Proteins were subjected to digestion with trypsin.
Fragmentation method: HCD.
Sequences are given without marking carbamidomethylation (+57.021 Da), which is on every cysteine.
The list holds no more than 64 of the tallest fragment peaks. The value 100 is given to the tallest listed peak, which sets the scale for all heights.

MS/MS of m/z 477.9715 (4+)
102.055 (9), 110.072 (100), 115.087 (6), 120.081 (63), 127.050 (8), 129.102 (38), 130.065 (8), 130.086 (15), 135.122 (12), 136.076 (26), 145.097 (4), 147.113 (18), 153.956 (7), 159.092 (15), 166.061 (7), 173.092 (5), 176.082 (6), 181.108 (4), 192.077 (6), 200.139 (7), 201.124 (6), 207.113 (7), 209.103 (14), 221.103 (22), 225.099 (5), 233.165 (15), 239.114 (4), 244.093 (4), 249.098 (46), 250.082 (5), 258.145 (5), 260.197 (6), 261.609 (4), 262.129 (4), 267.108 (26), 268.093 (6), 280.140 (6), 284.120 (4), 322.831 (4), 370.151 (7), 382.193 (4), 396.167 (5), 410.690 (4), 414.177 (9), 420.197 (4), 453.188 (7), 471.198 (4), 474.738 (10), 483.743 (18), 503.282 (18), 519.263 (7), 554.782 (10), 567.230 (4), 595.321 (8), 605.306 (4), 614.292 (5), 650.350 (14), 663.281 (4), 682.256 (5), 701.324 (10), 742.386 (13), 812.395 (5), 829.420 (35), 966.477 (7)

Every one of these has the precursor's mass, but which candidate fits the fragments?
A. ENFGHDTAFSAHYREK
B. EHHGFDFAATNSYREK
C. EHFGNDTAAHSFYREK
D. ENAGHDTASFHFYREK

Option C, EHFGNDTAAHSFYREK. Matched b and y ions: 6 for A, 4 for B, 13 for C and 4 for D.

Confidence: 99%
Identified fragments: y1 +K (147.113) | y4 +YRE (595.321) | y5 +F (742.386) | y6 +S (829.420) | y7 +H (966.477) | y7^2+ (483.743) | y7^3+ (322.831) | y8^2+ +A (519.263) | y9^2+ +A (554.782) | y10^2+ +T (605.306) | b2 +EH (267.108) | b3 +F (414.177) | b4 +G (471.198) | y1-H2O (129.102) | y1-NH3 (130.086) | y2-H2O (258.145) | y6-NH3 (812.395) | y7-H2O^2+ (474.738) | b2-H2O (249.098) | b3-H2O (396.167) | b4-H2O (453.188) | b5-H2O (567.230) | b5-H2O^2+ (284.120) | b6-H2O (682.256) | a1 (102.055) | a2 (239.114) | internal TA-CO (145.097) | internal TA (173.092) | internal AH-CO (181.108) | internal AH (209.103) | internal HS (225.099) | internal AAH (280.140) | imm. H (110.072) | imm. F (120.081) | imm. Y (136.076)